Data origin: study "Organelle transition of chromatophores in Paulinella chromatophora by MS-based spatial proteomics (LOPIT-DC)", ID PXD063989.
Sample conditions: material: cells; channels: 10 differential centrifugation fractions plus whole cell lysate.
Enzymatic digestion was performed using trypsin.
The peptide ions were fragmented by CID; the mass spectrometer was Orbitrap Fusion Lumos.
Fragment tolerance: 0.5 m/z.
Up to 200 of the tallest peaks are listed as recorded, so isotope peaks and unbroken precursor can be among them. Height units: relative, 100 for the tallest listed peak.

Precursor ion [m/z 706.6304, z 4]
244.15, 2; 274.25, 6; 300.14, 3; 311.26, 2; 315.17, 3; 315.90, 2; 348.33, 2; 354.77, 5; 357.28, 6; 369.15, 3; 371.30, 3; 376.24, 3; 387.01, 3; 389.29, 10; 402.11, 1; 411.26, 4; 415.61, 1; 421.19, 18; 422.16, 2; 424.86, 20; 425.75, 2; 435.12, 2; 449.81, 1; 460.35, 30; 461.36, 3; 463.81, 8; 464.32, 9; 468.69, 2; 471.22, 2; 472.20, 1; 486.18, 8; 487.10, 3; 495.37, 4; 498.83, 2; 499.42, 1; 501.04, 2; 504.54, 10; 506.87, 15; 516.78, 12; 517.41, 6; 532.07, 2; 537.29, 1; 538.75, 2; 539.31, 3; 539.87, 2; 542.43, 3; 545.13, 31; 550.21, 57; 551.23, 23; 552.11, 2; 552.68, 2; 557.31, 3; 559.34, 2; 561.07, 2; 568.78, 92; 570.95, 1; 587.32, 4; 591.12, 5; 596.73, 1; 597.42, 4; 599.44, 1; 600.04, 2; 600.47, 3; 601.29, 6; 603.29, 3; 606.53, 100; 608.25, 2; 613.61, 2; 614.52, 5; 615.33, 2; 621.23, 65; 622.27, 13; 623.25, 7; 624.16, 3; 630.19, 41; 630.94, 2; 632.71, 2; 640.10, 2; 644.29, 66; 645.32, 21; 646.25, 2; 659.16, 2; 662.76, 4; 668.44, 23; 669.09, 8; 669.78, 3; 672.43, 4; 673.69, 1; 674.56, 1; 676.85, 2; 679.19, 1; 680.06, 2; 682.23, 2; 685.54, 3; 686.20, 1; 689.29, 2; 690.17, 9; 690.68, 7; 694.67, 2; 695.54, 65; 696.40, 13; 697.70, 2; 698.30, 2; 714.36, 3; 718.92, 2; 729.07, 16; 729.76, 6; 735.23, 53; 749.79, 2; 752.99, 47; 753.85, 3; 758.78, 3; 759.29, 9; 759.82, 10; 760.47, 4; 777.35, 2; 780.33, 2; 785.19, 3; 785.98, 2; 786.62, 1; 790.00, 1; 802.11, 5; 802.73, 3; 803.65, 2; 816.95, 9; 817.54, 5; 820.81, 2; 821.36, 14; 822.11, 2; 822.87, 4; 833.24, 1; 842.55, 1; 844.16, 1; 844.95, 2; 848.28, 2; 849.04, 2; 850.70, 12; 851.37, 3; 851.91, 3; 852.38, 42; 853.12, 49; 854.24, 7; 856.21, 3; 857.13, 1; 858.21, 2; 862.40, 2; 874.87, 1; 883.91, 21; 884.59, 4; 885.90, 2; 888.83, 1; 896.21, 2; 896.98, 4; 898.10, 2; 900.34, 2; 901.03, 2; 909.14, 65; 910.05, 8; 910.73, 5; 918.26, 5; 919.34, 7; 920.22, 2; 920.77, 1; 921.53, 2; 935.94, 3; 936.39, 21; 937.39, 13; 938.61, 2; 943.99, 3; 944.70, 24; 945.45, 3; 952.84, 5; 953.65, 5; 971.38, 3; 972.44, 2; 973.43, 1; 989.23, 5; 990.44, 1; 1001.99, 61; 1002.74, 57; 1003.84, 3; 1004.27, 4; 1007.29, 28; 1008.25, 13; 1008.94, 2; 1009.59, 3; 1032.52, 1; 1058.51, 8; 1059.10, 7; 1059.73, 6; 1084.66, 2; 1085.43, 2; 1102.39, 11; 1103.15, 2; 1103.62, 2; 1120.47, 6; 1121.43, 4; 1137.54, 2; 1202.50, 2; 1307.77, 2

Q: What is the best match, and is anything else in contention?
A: [TMT6plex]-TIDAM[Oxidation]AALK[TMT6plex]QDAIADLSAEM[Oxidation]VR
Estimated confidence: very strong, 99%
Competing matches: none

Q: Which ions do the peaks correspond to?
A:
| m/z | ion |
|---|---|
| 389.29 | b5++ |
| 421.19 | y3 |
| 422.16 | y3 isotope |
| 424.86 | b6++ |
| 460.35 | b7++ |
| 516.78 | b8++ |
| 550.21 | y4 |
| 551.23 | y4 isotope |
| 621.23 | y5 |
| 622.27 | y5 isotope |
| 630.19 | b4 |
| 690.17 | y6-H2O |
| 695.54 | b9++ |
| 759.29 | b5-H2O or b10++ |
| 816.95 | b11++ |
| 821.36 | y7 |
| 852.38 | b12++ |
| 909.14 | b13++ |
| 936.39 | y8 |
| 937.39 | y8 isotope |
| 944.70 | b14++ |
| 1001.99 | b15++ |
| 1007.29 | y9 |
| 1008.25 | y9 isotope |
| 1058.51 | b16++ |
| 1120.47 | y10 |
| 1121.43 | y10 isotope |

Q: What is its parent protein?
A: ATP synthase subunit b, organellar chromatophore (atpF, B1X3Y4), residues 109 to 130.